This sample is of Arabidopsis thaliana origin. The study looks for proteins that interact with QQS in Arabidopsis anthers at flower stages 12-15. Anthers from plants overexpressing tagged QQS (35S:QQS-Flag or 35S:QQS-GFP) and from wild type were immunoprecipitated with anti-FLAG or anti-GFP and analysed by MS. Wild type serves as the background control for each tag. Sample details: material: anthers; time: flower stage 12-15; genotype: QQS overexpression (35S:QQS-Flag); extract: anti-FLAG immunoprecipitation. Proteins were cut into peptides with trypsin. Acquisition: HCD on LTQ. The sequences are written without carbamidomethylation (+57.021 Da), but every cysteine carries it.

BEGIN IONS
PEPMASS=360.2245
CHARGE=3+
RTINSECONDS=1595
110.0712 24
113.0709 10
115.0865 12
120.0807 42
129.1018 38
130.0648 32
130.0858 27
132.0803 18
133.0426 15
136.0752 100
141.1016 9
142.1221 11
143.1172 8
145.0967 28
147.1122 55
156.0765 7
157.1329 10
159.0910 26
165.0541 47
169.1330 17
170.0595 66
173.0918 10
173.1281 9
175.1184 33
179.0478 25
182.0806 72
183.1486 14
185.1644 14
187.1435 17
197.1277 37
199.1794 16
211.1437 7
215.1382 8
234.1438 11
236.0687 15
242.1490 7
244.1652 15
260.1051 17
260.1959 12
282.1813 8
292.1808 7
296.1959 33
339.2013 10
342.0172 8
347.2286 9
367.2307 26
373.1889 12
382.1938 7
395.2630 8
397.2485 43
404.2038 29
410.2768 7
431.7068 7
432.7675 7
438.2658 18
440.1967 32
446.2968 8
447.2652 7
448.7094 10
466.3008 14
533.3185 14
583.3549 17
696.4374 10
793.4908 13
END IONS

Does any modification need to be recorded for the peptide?
Negative.

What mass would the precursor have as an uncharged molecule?
1077.652 Da, the result of (m/z minus 1.00728) times 3.

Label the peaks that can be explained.
147.1122 is y1; 234.1438 is y2; 347.2286 is y3; 446.2968 is y4; 583.3549 is y5; 292.1808 is y5^2+; 696.4374 is y6; 793.4908 is y7; 397.2485 is y7^2+; 432.7675 is y8^2+; 215.1382 is b2; 129.1018 is y1-H2O; 130.0858 is y1-NH3; 197.1277 is b2-H2O; 187.1435 is a2; 282.1813 is int. APL; 110.0712 is immonium H

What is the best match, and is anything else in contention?
1) LTAPLHVLSK, very high, 99%

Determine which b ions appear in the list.
b2.

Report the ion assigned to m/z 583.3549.
That's y5 at m/z 583.3549, in other words the last 5 residues (HVLSK), charge 1+.

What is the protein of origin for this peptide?
WD-40 repeat-containing protein MSI3 (MSI3, O22469), residues 294 to 303 (other genes whose proteins hold it: 4).